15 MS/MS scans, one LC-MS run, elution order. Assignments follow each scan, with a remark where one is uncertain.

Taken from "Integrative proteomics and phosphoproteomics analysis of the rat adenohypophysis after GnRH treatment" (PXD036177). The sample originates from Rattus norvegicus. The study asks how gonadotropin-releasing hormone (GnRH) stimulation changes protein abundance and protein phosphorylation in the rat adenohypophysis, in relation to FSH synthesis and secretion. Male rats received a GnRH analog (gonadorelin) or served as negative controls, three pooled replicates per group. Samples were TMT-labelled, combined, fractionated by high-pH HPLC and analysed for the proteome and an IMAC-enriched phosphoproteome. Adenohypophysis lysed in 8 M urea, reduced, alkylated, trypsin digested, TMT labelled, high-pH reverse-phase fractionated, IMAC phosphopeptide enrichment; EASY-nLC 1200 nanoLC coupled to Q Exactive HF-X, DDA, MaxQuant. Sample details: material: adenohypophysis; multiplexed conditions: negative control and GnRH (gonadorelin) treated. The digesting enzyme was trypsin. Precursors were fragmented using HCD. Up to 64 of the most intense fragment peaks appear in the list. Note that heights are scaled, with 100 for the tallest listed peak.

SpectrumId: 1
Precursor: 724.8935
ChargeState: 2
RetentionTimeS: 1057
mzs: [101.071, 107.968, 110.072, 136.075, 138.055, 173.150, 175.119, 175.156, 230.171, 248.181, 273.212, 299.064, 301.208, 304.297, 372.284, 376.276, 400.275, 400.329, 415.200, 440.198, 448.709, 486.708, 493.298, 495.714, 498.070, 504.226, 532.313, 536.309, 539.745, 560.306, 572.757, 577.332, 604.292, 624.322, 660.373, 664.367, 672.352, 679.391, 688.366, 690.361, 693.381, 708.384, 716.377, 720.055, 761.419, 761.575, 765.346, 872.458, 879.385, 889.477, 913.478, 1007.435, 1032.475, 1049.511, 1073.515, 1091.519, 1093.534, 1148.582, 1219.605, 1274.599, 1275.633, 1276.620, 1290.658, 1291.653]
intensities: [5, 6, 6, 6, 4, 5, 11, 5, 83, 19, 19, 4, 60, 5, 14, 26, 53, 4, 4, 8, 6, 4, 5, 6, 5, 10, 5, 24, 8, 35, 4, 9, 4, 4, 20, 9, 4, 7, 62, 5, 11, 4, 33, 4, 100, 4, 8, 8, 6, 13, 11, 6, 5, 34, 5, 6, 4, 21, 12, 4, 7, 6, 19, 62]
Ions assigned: y1 = 376.276 | y2 = 536.309 | y3 = 664.367 | y4 = 761.419 | y5 = 889.477 | y6 = 1049.511 | y7 = 1148.582 | b1 = 301.208 | b2 = 400.275 | b3 = 560.306 | b4 = 688.366 | b6 = 913.478 | b7 = 1073.515 | y5-NH3 = 872.458 | y6-NH3 = 1032.475 | a1 = 273.212 | a2 = 372.284 | a3 = 532.313 | a4 = 660.373 | precursor-NH3^2 = 716.377 | immonium Q = 101.071 | intact tag = 230.171
Candidates:
  [TMT6plex]-AVC[Carbamidomethyl]QPQC[Carbamidomethyl]K[TMT6plex] (high, 99%)
Error: +3.0 ppm
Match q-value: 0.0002
Source protein: Nephronectin (Npnt, A0A0G2K8C1)

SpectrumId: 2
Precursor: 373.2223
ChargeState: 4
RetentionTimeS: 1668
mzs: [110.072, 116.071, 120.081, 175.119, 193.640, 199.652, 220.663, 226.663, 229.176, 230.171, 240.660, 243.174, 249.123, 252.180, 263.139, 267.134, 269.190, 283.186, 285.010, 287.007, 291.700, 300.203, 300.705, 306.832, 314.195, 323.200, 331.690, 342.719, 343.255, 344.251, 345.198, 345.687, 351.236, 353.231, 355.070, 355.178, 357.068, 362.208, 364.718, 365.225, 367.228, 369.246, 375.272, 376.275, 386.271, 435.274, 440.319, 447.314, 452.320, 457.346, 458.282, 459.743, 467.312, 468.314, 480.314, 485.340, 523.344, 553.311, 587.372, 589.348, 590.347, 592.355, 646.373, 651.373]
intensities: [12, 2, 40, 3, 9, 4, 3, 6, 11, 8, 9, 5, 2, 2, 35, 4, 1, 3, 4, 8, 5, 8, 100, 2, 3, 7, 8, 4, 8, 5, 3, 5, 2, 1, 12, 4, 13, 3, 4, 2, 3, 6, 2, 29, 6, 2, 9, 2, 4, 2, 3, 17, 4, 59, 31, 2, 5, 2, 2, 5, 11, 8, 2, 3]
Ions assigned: y1 = 376.275 | b1 = 367.228 | b2 = 553.311 | b3^2 = 345.687 | b5^2 = 459.743 | b5^3 = 306.832 | immonium H = 110.072 | intact tag = 230.171
Candidates:
  [TMT6plex]-HWHIDPVK[TMT6plex] (fairly high, 90%)
Error: -0.4 ppm
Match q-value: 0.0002
Source protein: Beta 3-glucosyltransferase (B3glct, A0ABK0LW29)

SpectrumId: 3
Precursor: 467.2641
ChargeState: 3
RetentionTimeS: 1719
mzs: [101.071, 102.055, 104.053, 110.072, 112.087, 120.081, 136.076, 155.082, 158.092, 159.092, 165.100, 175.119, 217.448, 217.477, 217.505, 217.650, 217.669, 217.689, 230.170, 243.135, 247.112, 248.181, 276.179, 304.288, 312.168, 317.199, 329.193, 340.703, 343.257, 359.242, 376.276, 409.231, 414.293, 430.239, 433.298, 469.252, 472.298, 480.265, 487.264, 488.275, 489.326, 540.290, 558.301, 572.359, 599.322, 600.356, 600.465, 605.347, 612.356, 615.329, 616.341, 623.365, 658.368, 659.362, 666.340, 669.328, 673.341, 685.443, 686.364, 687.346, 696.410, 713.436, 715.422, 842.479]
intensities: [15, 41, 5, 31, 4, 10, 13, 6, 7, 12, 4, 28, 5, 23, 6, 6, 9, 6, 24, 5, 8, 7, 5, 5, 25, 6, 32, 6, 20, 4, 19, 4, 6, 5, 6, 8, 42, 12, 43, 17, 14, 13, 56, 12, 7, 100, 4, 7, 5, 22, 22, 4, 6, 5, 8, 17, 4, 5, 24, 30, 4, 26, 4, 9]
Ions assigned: y1 = 175.119 | y3 = 329.193 | y3^2 = 165.100 | y4 = 430.239 | y5 = 487.264 | y6 = 558.301 | y7 = 687.346 | b1 = 343.257 | b2 = 472.298 | b3 = 600.356 | b4 = 713.436 | b5 = 842.479 | y1-NH3 = 158.092 | y3-NH3 = 312.168 | y5-H2O = 469.252 | y6-H2O = 540.290 | y7-H2O = 669.328 | b4-NH3 = 696.410 | a3 = 572.359 | a4 = 685.443 | internal PG = 155.082 | internal IE = 243.135 | immonium Q = 101.071 | immonium E = 102.055 | immonium R-NH3 = 112.087 | intact tag = 230.170
Candidates:
  [TMT6plex]-IEQIEAGTPGR (high, 99%)
Error: +2.5 ppm
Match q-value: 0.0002
Source protein: Thioredoxin reductase 1, cytoplasmic (Txnrd1, O89049)
Further peaks fit a co-eluting peptide: [TMT6plex]-GEAAGAVQELAR (3+), giving y3 = 359.242 | b5 = 615.329 | y5 = 616.341 | b6 = 686.364

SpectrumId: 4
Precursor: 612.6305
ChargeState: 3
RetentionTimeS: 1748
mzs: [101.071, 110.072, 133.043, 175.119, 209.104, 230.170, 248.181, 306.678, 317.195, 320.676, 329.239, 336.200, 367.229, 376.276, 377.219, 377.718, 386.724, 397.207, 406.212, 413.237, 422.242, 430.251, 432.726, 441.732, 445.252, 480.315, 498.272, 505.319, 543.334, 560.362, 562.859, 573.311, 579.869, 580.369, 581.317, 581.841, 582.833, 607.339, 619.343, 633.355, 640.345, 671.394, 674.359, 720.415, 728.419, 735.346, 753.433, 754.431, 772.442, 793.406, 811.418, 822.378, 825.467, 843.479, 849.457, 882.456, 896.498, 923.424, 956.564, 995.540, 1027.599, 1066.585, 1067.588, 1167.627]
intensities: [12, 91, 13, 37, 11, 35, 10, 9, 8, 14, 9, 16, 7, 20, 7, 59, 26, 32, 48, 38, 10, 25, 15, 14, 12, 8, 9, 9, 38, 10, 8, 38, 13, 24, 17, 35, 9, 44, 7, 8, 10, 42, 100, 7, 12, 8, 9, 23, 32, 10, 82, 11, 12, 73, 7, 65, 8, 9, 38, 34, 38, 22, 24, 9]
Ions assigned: y1 = 175.119 | y6 = 735.346 | y7 = 822.378 | y8 = 923.424 | b1 = 367.229 | b2 = 480.315 | b3 = 640.345 | b3^2 = 320.676 | b4 = 753.433 | b4^2 = 377.219 | immonium H = 110.072 | immonium C(cam) = 133.043 | intact tag = 230.170
Candidates:
  [TMT6plex]-HLC[Carbamidomethyl]LC[Carbamidomethyl]TSC[Carbamidomethyl]ADTLR (fairly high, 90%)
Error: +0.3 ppm
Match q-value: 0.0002
Source protein: E3 ubiquitin-protein ligase MGRN1 (Mgrn1, Q5XIQ4)

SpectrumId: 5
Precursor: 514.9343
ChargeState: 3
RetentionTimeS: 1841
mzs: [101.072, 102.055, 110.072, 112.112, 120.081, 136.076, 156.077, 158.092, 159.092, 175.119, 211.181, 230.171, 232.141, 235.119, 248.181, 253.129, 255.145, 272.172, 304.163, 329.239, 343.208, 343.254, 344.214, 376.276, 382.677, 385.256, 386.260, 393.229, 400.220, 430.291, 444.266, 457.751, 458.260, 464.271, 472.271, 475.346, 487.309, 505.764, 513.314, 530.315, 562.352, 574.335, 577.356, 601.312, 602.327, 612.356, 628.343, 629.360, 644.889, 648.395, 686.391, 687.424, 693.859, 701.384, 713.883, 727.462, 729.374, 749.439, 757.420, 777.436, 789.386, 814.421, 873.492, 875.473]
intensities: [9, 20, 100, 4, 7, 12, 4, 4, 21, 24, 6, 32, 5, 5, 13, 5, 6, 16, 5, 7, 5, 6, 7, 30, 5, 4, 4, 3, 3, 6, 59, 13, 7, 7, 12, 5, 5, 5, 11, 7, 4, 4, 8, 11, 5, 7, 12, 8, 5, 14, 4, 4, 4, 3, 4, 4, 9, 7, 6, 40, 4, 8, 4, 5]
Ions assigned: y1 = 175.119 | y2 = 272.172 | y3 = 385.256 | y4 = 513.314 | y5 = 628.343 | y6 = 814.421 | b1 = 344.214 | b2 = 472.271 | b3 = 601.312 | b4 = 729.374 | y1-NH3 = 158.092 | y2-NH3 = 255.145 | a4 = 701.384 | immonium Q = 101.072 | immonium E = 102.055 | immonium W = 159.092 | intact tag = 230.171
Candidates:
  [TMT6plex]-NQEQWDQLPR (high, 99%)
Error: +1.4 ppm
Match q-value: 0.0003
Source protein: Ubiquitin conjugation factor E4 (Ube4b, A0A8I6GAW9)

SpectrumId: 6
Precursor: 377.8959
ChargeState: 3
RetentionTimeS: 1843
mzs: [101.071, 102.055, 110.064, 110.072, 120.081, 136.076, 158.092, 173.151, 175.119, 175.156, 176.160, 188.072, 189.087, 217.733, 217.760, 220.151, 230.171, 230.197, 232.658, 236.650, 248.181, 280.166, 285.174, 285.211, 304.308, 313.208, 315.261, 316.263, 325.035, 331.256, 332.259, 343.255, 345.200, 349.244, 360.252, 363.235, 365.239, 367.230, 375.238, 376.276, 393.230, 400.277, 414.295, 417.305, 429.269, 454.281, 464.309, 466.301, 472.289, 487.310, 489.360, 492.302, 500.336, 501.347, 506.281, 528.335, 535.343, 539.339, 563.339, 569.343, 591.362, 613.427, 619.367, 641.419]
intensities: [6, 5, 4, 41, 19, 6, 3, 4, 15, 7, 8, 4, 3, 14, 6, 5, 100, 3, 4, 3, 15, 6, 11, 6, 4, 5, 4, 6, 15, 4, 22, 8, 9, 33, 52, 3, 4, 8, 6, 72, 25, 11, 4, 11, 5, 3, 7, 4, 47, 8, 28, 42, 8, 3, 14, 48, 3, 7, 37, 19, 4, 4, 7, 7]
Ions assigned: y1 = 175.119 | y3 = 375.238 | y4 = 472.289 | y4^2 = 236.650 | y5 = 569.343 | y5^2 = 285.174 | b1 = 393.230 | b2 = 492.302 | b3 = 563.339 | y1-NH3 = 158.092 | y4-H2O = 454.281 | a1 = 365.239 | a2 = 464.309 | a3 = 535.343 | immonium Y = 136.076 | intact tag = 230.171
Candidates:
  [TMT6plex]-YVAPPSLR (high, 99%)
Error: +0.7 ppm
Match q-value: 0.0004
Source protein: Multifunctional protein CAD (Cad, A0A8I5ZMM2)

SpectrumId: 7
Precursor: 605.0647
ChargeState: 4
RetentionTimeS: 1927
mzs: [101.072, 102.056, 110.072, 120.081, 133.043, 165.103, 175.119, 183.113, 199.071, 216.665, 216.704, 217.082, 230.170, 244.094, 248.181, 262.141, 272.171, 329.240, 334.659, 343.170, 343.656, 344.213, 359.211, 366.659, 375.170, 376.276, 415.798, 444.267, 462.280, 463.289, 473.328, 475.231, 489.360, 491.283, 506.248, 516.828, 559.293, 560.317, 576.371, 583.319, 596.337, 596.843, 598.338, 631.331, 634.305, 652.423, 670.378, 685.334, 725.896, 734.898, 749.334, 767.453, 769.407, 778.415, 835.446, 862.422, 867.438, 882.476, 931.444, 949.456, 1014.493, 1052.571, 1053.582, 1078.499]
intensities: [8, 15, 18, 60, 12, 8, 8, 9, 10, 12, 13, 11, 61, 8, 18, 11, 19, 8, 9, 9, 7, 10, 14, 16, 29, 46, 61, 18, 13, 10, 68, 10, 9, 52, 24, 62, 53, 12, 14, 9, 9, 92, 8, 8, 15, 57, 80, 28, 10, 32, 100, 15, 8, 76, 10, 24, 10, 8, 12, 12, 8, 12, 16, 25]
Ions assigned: y1 = 376.276 | y2 = 473.328 | y3^2 = 415.798 | y5^2 = 516.828 | y6^2 = 596.843 | y7^2 = 670.378 | y8^2 = 734.898 | y9^2 = 778.415 | b1 = 359.211 | b2 = 506.248 | b3 = 634.305 | b4 = 749.334 | b5 = 862.422 | b6 = 949.456 | b7 = 1078.499 | y8-H2O^2 = 725.896 | y9-H2O^2 = 769.407 | b4-CH4SO = 685.334 | b6-H2O = 931.444 | b7-CH4SO = 1014.493 | internal SE-H2O = 199.071 | internal SE = 217.082 | internal QD = 244.094 | immonium Q = 101.072 | immonium E = 102.056 | immonium F = 120.081 | immonium C(cam) = 133.043 | intact tag = 230.170
Candidates:
  [TMT6plex]-EM[Oxidation]QDLSEFC[Carbamidomethyl]SDK[TMT6plex]PK[TMT6plex] (high, 99%)
Error: +3.1 ppm
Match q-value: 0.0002
Source protein: PAT complex subunit CCDC47 (Ccdc47, Q5U2X6)

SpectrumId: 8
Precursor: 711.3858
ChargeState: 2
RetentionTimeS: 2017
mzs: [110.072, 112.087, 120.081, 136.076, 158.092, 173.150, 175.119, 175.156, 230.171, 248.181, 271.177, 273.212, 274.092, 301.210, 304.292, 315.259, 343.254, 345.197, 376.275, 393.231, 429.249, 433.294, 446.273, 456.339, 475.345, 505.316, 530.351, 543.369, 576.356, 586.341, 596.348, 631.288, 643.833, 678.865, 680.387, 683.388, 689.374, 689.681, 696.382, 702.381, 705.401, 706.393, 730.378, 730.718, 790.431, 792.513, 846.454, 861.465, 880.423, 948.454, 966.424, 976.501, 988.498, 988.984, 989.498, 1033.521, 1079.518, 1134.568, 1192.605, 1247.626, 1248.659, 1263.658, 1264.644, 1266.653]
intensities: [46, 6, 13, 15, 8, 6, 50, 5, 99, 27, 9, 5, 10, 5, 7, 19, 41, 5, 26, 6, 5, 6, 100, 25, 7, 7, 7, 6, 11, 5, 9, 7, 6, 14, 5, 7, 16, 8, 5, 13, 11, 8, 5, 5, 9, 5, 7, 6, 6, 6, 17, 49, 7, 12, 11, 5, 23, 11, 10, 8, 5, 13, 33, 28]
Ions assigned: y1 = 175.119 | y4 = 446.273 | y9 = 966.424 | y10 = 1079.518 | b1 = 343.254 | b2 = 456.339 | b3 = 543.369 | b5 = 790.431 | b6 = 861.465 | b7 = 976.501 | b8 = 1033.521 | b9 = 1134.568 | y1-NH3 = 158.092 | y2-NH3 = 271.177 | y4-NH3 = 429.249 | a1 = 315.259 | precursor-H2O^2 = 702.381 | immonium R-NH3 = 112.087 | intact tag = 230.171
Candidates:
  [TMT6plex]-LLSC[Carbamidomethyl]SADGTLR (low, 50%)
  [TMT6plex]-LLSC[Carbamidomethyl]SADGTIR (low, 50%)
The I/L forms fit the peaks equally well.

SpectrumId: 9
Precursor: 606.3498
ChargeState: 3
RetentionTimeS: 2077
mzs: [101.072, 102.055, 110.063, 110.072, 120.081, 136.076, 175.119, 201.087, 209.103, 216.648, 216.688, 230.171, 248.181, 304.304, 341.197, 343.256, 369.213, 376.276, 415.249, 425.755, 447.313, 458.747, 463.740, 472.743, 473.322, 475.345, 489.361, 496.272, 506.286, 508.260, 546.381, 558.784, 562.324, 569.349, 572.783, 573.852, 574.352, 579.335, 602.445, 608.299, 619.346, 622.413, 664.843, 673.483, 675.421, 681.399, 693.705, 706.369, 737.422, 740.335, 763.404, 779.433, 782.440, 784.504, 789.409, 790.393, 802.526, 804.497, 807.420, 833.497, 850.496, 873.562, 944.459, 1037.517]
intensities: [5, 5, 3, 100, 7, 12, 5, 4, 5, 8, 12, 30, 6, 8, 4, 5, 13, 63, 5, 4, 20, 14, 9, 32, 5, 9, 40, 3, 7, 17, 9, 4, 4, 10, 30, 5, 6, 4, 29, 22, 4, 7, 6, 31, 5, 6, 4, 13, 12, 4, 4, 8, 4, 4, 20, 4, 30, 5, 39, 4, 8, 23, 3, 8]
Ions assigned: y1 = 376.276 | y2 = 489.361 | y3 = 602.445 | y4 = 673.483 | y5 = 802.526 | y6 = 873.562 | y12^2 = 737.422 | b2 = 415.249 | b3 = 562.324 | b4 = 619.346 | b5 = 706.369 | b6 = 807.420 | b7^2 = 472.743 | b8^2 = 508.260 | b9^2 = 572.783 | b10^2 = 608.299 | b11^2 = 664.843 | y5-H2O = 784.504 | b6-H2O = 789.409 | b6-NH3 = 790.393 | b7-H2O^2 = 463.740 | internal AE = 201.087 | internal HA = 209.103 | immonium E = 102.055 | immonium H = 110.072 | immonium F = 120.081 | intact tag = 230.171
Candidates:
  [TMT6plex]-NAFGSTHAEALLK[TMT6plex] (high, 99%)
Error: +1.5 ppm
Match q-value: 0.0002
Source protein: Neurobeachin (Nbea, A0A8I6AP41)

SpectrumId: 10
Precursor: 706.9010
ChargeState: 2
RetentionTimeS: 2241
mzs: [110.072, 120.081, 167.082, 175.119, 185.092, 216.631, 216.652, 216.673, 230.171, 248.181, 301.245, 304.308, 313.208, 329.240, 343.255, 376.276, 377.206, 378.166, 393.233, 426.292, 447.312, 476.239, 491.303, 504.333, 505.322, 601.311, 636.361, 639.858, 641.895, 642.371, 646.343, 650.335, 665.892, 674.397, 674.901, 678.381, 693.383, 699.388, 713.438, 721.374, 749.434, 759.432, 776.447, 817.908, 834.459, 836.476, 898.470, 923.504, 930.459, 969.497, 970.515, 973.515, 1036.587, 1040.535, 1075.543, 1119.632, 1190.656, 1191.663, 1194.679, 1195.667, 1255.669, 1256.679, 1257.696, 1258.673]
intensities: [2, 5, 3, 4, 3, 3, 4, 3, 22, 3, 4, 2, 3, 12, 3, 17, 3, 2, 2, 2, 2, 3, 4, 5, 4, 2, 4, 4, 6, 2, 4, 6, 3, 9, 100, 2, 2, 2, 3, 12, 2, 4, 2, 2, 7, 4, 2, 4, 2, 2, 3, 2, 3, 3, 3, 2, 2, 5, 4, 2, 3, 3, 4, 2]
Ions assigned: y1 = 376.276 | y2 = 505.322 | y3 = 636.361 | y4 = 749.434 | y5 = 836.476 | y6 = 923.504 | y7 = 1036.587 | b1 = 377.206 | b2-CH4SO = 426.292 | b4-H2O = 646.343 | b5-CH4SO = 713.438 | b5-H2O = 759.432 | precursor-CH4SO^2 = 674.901 | intact tag = 230.171
Candidates:
  [TMT6plex]-M[Oxidation]LSSIMEK[TMT6plex] (fairly high, 90%)
Error: +3.8 ppm
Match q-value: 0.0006

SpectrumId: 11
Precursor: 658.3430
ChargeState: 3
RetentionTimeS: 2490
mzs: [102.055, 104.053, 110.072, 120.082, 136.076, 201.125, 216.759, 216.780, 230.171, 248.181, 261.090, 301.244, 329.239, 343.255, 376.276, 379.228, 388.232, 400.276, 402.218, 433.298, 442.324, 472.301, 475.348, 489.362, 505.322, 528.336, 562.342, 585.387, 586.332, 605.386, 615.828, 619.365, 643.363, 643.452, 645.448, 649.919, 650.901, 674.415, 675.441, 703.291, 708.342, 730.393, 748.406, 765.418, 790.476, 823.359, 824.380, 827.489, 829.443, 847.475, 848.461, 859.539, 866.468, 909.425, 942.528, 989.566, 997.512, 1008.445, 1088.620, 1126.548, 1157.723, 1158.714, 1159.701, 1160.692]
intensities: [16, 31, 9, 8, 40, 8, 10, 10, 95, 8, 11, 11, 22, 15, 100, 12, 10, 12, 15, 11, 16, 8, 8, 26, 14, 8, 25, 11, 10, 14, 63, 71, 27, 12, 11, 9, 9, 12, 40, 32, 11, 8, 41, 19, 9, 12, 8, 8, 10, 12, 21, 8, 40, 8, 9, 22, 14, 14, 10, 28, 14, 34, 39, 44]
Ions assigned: y1 = 376.276 | y2 = 505.322 | y3 = 562.342 | y4 = 619.365 | y5 = 748.406 | y6 = 847.475 | b1 = 343.255 | b2 = 442.324 | b3 = 605.386 | b4 = 765.418 | b5 = 866.468 | b6 = 997.512 | b7 = 1126.548 | y5-H2O = 730.393 | b5-H2O = 848.461 | immonium E = 102.055 | immonium M = 104.053 | immonium Y = 136.076 | intact tag = 230.171
Candidates:
  [TMT6plex]-IVYC[Carbamidomethyl]TMEVEGGEK[TMT6plex] (high, 99%)
Error: +1.0 ppm
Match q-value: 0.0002

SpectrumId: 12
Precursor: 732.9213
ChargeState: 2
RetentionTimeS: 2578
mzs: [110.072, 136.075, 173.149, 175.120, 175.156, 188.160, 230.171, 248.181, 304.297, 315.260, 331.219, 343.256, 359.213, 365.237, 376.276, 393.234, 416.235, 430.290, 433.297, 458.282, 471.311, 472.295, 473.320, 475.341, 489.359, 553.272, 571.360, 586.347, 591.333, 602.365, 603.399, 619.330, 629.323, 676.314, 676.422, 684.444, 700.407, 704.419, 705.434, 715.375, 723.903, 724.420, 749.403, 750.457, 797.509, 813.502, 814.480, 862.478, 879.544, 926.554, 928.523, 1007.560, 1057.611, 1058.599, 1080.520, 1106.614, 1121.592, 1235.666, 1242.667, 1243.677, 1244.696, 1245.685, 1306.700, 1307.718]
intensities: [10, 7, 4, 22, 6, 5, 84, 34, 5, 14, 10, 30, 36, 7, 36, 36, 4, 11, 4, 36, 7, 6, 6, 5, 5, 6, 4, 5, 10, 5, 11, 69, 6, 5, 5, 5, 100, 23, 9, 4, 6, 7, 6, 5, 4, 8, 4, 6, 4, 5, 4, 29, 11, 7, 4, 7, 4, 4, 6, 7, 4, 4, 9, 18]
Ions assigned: y1 = 376.276 | y2 = 489.359 | y3 = 603.399 | y4 = 750.457 | y6 = 1007.560 | y7 = 1106.614 | b1 = 359.213 | b2 = 458.282 | b4 = 715.375 | a1 = 331.219 | a2 = 430.290 | precursor-H2O^2 = 723.903 | intact tag = 230.171
Candidates:
  [TMT6plex]-EVPC[Carbamidomethyl]FNIK[TMT6plex] (high, 99%)
Error: +4.7 ppm
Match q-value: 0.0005

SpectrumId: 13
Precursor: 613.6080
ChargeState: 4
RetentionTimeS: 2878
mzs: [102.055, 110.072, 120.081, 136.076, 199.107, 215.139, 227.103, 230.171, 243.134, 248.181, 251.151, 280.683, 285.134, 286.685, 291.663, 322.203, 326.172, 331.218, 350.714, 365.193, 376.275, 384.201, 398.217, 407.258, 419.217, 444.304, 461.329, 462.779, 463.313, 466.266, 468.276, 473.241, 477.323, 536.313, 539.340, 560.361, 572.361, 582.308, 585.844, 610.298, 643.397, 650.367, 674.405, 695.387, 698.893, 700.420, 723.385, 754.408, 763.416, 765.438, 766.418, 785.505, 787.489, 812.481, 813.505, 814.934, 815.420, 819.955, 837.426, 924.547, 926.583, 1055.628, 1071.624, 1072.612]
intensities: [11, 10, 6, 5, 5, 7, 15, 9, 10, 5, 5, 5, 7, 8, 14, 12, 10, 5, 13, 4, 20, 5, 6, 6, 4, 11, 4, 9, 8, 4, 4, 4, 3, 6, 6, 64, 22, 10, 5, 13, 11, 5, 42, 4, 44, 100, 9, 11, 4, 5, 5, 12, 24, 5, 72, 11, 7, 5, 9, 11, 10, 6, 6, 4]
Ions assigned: y1 = 376.275 | y2 = 463.313 | y3 = 560.361 | y3^2 = 280.683 | y4 = 674.405 | y5 = 787.489 | y6 = 924.547 | y6^2 = 462.779 | y7 = 1071.624 | y7^2 = 536.313 | y8^2 = 585.844 | y9^2 = 650.367 | y10^2 = 698.893 | y10^3 = 466.266 | y11^2 = 763.416 | y12^2 = 819.955 | b1 = 331.218 | b2 = 444.304 | b3 = 572.361 | b4 = 643.397 | b5 = 700.420 | b6 = 813.505 | b7 = 926.583 | b8 = 1055.628 | y11-H2O^2 = 754.408 | a6 = 785.505 | internal EP-CO = 199.107 | internal LE-CO = 215.139 | internal EP = 227.103 | internal LE = 243.134 | internal HL = 251.151 | internal FH = 285.134 | internal PEV = 326.172 | internal HLN = 365.193 | internal VFH = 384.201 | internal FHL = 398.217 | internal PEVF = 473.241 | internal PEVFH = 610.298 | internal PEVFHL = 723.385 | immonium E = 102.055 | immonium H = 110.072 | immonium F = 120.081 | intact tag = 230.171
Candidates:
  [TMT6plex]-TLQAGLLEPEVFHLNPSK[TMT6plex] (high, 99%)
Error: +3.7 ppm
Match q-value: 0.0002
Source protein: Carnitine O-palmitoyltransferase 2, mitochondrial (Cpt2, P18886)

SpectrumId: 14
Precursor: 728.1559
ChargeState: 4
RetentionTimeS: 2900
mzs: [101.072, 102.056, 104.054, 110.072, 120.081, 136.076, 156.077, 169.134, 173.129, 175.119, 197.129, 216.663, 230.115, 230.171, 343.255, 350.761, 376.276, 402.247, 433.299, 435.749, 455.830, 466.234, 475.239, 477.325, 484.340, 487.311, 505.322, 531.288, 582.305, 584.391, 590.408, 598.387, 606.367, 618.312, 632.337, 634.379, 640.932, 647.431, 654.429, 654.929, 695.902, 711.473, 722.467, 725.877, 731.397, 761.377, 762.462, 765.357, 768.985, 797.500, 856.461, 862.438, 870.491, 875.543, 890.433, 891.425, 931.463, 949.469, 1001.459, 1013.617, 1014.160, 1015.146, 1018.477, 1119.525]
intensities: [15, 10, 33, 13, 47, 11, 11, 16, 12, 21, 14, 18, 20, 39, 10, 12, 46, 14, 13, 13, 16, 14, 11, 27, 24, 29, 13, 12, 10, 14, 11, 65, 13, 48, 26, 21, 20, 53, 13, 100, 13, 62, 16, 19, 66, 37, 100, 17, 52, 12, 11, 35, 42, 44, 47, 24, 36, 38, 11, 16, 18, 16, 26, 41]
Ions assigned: y1 = 376.276 | y2 = 433.299 | y7 = 870.491 | y7^2 = 435.749 | y13^2 = 725.877 | b3 = 487.311 | b4 = 634.379 | immonium Q = 101.072 | immonium H = 110.072 | immonium F = 120.081 | intact tag = 230.171
Candidates:
  [TMT6plex]-SAVFQQPVIFLGADVTHPPAGDGK[TMT6plex] (fairly high, 90%)
Error: +3.2 ppm
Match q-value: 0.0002
Source protein: Protein argonaute-1 (Ago1, A0A8I5Y871)

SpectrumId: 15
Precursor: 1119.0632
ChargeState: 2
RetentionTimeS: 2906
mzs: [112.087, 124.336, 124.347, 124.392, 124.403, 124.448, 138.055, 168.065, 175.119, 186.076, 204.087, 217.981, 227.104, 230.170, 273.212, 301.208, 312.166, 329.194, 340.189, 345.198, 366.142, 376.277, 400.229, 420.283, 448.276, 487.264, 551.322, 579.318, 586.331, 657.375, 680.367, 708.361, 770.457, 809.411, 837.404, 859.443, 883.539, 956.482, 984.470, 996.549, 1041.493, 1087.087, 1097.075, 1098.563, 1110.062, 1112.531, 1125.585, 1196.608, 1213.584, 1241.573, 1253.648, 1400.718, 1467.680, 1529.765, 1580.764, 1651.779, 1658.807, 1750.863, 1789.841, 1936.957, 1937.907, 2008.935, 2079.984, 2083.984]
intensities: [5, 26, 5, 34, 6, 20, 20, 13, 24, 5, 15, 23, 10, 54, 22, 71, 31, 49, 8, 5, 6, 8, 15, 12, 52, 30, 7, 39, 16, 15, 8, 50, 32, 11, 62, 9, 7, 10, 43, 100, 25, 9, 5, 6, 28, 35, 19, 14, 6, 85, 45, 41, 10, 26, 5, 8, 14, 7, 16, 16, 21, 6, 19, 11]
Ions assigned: y1 = 175.119 | y3 = 329.194 | y4 = 400.229 | y5 = 487.264 | y6 = 586.331 | y7 = 657.375 | y8 = 770.457 | y10 = 996.549 | y11 = 1125.585 | y13 = 1253.648 | y14 = 1400.718 | y15 = 1529.765 | y16 = 1658.807 | y17 = 1789.841 | b1 = 301.208 | b2 = 448.276 | b3 = 579.318 | b4 = 708.361 | b5 = 837.404 | b6 = 984.470 | b7 = 1041.493 | b8 = 1112.531 | b9 = 1241.573 | b11 = 1467.680 | b12 = 1580.764 | b13 = 1651.779 | b14 = 1750.863 | y3-NH3 = 312.166 | a1 = 273.212 | a2 = 420.283 | a3 = 551.322 | a4 = 680.367 | a5 = 809.411 | a6 = 956.482 | a9 = 1213.584 | precursor-H2O^2 = 1110.062 | internal EP = 227.104 | internal PEL = 340.189 | immonium R-NH3 = 112.087 | intact tag = 230.170
Candidates:
  [TMT6plex]-AFMEEFGAEPELAVSAPGR (high, 99%)
Error: +3.6 ppm
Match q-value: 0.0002
Source protein: Galactokinase (Galk1, A0A8I6ARU6)